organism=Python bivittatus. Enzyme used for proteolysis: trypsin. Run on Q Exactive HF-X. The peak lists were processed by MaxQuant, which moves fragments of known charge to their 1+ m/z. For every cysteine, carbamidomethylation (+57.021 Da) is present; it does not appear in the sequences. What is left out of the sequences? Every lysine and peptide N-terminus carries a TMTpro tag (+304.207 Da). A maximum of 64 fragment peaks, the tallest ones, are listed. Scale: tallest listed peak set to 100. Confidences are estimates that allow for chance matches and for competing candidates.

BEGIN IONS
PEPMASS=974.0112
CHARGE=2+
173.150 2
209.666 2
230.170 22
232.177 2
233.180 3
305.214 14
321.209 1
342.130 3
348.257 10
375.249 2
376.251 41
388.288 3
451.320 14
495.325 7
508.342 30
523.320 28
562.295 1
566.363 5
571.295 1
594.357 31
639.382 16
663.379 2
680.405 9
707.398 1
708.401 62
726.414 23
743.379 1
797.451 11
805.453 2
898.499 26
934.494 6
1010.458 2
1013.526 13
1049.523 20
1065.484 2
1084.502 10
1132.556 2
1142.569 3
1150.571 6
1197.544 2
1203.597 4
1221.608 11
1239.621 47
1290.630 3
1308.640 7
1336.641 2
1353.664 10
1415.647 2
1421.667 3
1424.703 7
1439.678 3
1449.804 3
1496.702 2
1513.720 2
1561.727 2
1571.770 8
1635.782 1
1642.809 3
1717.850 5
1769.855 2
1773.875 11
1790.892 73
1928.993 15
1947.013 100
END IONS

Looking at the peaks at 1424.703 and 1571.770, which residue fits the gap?
Subtraction gives 147.067, which matches the residue mass of phenylalanine (F) (147.068).

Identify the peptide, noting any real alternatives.
AFANPEDTASMGK - 99%

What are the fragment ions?
305.214 -> tag ion | 342.130 -> internal-PED | 348.257 -> a1 | 376.251 -> b1 | 451.320 -> y1 | 495.325 -> a2 | 508.342 -> y2 | 523.320 -> b2 | 566.363 -> a3 | 594.357 -> b3 | 639.382 -> y3 | 680.405 -> a4 | 708.401 -> b4 | 726.414 -> y4 | 797.451 -> y5 | 805.453 -> b5 | 898.499 -> y6 | 934.494 -> b6 | 1013.526 -> y7 | 1049.523 -> b7 | 1132.556 -> b8-H2O | 1142.569 -> y8 | 1150.571 -> b8 | 1203.597 -> b9-H2O | 1221.608 -> b9 | 1239.621 -> y9 | 1290.630 -> b10-H2O | 1308.640 -> b10 | 1336.641 -> y10-NH3 | 1353.664 -> y10 | 1421.667 -> b11-H2O | 1424.703 -> y11 | 1439.678 -> b11 | 1496.702 -> b12 | 1571.770 -> y12 | 1947.013 -> parent

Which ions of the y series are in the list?
y1, y2, y3, y4, y5, y6, y7, y8, y9, y10, y11 and y12.

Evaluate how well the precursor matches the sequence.
The m/z should be 974.0105 in theory, so the error is +0.7 ppm.